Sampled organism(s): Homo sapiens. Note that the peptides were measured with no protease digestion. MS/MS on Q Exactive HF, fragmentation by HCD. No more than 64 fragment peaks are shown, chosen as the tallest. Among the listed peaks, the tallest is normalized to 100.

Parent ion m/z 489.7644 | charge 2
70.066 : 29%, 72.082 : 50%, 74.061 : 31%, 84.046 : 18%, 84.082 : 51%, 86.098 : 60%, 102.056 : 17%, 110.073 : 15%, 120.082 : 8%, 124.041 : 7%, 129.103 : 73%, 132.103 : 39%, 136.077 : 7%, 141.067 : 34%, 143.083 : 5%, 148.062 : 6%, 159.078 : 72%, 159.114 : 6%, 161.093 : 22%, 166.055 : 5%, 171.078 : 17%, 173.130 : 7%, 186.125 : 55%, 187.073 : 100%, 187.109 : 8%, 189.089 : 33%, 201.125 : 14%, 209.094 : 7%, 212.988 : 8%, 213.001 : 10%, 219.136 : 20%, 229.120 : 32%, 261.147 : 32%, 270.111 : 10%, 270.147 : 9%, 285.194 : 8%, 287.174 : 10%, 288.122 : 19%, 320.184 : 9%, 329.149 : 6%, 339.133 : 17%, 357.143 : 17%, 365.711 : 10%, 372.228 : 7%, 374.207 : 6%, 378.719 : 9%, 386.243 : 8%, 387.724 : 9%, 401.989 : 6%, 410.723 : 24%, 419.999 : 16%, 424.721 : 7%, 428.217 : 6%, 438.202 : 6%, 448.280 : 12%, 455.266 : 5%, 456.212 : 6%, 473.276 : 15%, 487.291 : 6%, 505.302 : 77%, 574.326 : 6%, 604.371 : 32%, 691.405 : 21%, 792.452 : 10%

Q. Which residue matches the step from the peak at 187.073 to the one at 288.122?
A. The residue matching the gap of 101.049 is threonine (T), residue mass 101.048.

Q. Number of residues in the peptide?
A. 10 amino acid residues.

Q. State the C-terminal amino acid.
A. L/I, leucine or isoleucine.

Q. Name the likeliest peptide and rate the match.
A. GETSVGKTSL
Conf.: 0.99

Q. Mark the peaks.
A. {"72.082": "immonium V", "74.061": "immonium T", "84.046": "immonium E-H2O", "84.082": "immonium K-NH3", "86.098": "immonium L/I", "102.056": "immonium E", "132.103": "y1", "159.078": "a2", "159.114": "internal SV-CO", "161.093": "internal TS-CO", "171.078": "internal TS-H2O", "186.125": "internal GK", "187.073": "b2", "187.109": "internal SV", "189.089": "internal TS", "201.125": "y2-H2O", "219.136": "y2", "270.111": "b3-H2O", "285.194": "internal VGK", "287.174": "internal GKT", "288.122": "b3", "320.184": "y3", "357.143": "b4-H2O", "372.228": "internal SVGK", "374.207": "internal GKTS", "386.243": "internal VGKT", "387.724": "y8-H2O++", "448.280": "y4", "456.212": "b5-H2O", "487.291": "y5-H2O", "505.302": "y5", "604.371": "y6", "691.405": "y7", "792.452": "y8"}